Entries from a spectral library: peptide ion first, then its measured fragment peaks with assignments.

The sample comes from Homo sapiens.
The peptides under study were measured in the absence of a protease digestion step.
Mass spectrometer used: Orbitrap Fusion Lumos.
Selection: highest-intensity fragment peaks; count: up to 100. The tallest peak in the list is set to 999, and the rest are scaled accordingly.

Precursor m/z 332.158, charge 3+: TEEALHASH
102.055 49 imm. E
104.071 34
110.072 245 imm. H
122.081 86
129.103 37
140.071 67
140.943 14
155.082 22
156.077 193 y1
157.134 20
158.081 58
158.946 55
158.954 654
167.082 27
168.066 20
176.970 30
178.153 69
178.952 32
178.958 37
185.093 42
194.953 31
201.087 30
203.103 136 a2
208.959 104
209.104 85
213.088 28 b2-18
218.958 246
225.099 52 y2-18
231.098 92 b2
236.985 25
237.973 127
238.955 24
238.969 999
241.083 26
243.109 148 y2
248.115 20
251.151 31
259.093 39
259.948 30
271.939 96
277.959 16
278.126 20
290.950 14
296.136 82 y3-18
312.120 13
314.147 185 y3
345.177 37
350.681 18
352.115 12
354.931 125
356.924 839
364.906 72
382.690 13 y7^2+
393.226 15 ALHA internal
405.226 25
433.196 41 y4-18
433.221 29
451.189 225
451.206 168 y4
455.630 21
480.257 18
487.247 12
488.271 13
521.206 11
534.268 15
544.870 159
559.304 42
560.407 11
562.263 15
564.291 89 y5
565.650 18
566.295 15
570.821 12
581.303 12
608.321 51
633.302 12
635.328 89 y6
643.369 113
662.368 211
707.748 10
720.371 12
746.360 120 y7-18
774.110 11
875.402 32 y8-18
Assignment confidence: confident

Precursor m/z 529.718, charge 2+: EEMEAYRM
102.055 63 a1
104.053 170 imm. M
110.072 18
116.071 77
120.081 50
122.082 18
129.066 15
129.103 197
136.076 56 imm. Y
150.059 16 y1
167.082 26
169.134 87
173.093 18 EA-28 internal
178.154 28
182.082 24
191.103 27
195.077 50
201.088 32 EA internal
203.104 13
207.134 20
213.088 74
216.099 34
217.138 92
219.134 41
226.156 14
229.119 14
231.099 220 a2
233.096 45 EM-28 internal
241.083 141 b2-18
243.081 15 EM-18 internal
247.129 14
259.094 205 b2
261.091 169 EM internal
278.115 14
289.134 21 y2-17
296.126 26
306.161 128 y2
332.129 33 MEA internal
344.129 13
354.114 15
372.124 150 b3-18
375.226 15
390.135 22 b3
391.211 28 AYR internal
409.221 28
425.760 18
439.757 15
448.762 25
457.303 14
469.225 340 y3
485.262 13
489.258 27
501.168 67 b4-18
502.243 18
512.288 16
520.254 31 EAYR internal
527.297 16
533.295 25
535.624 16
538.265 30
540.262 809 y4
598.313 16
605.285 16
626.365 63
648.324 18
649.325 32
651.295 218 y5-18
669.306 945 y5
685.406 13
695.311 16
696.314 33
717.320 14
730.426 28
739.450 92
748.397 20
752.343 21
762.373 14
764.325 32
782.336 54 y6-18
800.347 999 y6
811.388 92
813.393 169
813.461 16
827.352 14
830.405 93
840.500 14
843.508 61
868.493 121
891.371 29 b7-18
911.380 34 y7-18
915.494 34
925.478 21
929.390 69 y7
943.489 144
944.432 57
992.420 22
1023.536 36
1040.579 36
1057.611 25
1136.289 23
Assignment confidence: confident

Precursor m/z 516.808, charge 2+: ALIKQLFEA
102.055 150 imm. E
110.072 33
118.087 40
120.081 654 imm. F
129.091 159
129.103 296
131.071 103
136.076 41
143.118 273
147.102 76
149.081 57
157.134 535 a2
171.113 74
178.154 161
185.129 303 b2
187.097 67
199.181 166
201.088 720 y2-18
203.128 150
203.140 52
205.108 93
205.119 60
216.098 59
219.098 97 y2
226.083 39
227.176 55
233.132 62
233.165 52
240.135 31
242.151 35
242.187 64
243.155 45
244.093 89
249.124 69
261.134 69
274.188 98
277.119 219
277.166 35
279.145 86
285.156 62
298.213 38 b3
335.171 36
351.203 30
353.182 41
366.167 67 y3
370.246 111 IKQ internal
373.257 142
389.219 61 QLF internal
398.241 58
409.208 56
414.200 41
414.717 41
426.310 44 b4
455.335 32
472.326 277
481.265 73
483.331 48 LIKQ internal
485.323 38
498.307 50
499.276 78
536.357 49 b5-18
538.990 36
545.310 54
554.368 232 b5
593.966 33
599.917 52
602.404 66
615.392 60
619.395 548
628.041 43
630.400 166
639.458 186 a6
646.358 208
649.441 40 b6-18
650.427 56 b6-17
667.453 999 b6
696.470 33
701.438 55
725.469 112
726.471 227
735.406 307 y6
738.422 36
748.437 276
749.506 51
750.509 147
759.443 298
773.515 43
786.527 208 a7
814.522 633 b7
830.480 85 y7-18
839.557 53
845.453 157
848.491 477 y7
849.448 54
851.540 33
862.481 520
943.563 134 b8
1014.576 74
1031.626 142
1288.833 65
Assignment confidence: confident

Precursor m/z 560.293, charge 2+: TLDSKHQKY
129.103 39
187.145 86 a2
215.140 22 b2
240.135 11
310.177 27 y2
330.167 13 b3
386.754 11
575.296 21 y4
596.281 11
664.344 19 b6-18
681.378 11
689.383 12
724.377 36
773.503 26
790.424 38 y6
809.438 16
810.414 16 b7
817.478 12
905.451 154 y7
937.532 27
938.510 53 b8
946.521 21
955.541 12
956.519 16
1018.534 27 y8
1029.572 36
1047.579 27
1100.607 93
1102.554 11
1118.618 999
1119.582 211 p
Assignment confidence: confident

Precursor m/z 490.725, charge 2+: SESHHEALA
104.071 21
110.072 21 imm. H
122.081 45
129.103 87
155.082 11
173.093 56
178.151 42
189.087 32 a2
191.103 38
200.140 10
201.088 47
203.140 35 y2
213.124 20
217.083 21 b2
316.989 29
318.985 15
442.242 13
446.243 11
517.274 10
562.239 39
578.234 15 b5
589.348 21
628.308 17
661.332 15
707.277 114 b6
708.406 13
750.319 75 a7
751.379 30
760.304 33 b7-18
764.372 30 y7
768.413 27
778.314 486 b7
779.447 55
789.429 24
819.427 43
828.439 16
863.402 82 a8
890.475 34
891.397 88 b8
961.506 18
963.503 71
980.529 999
Assignment confidence: confident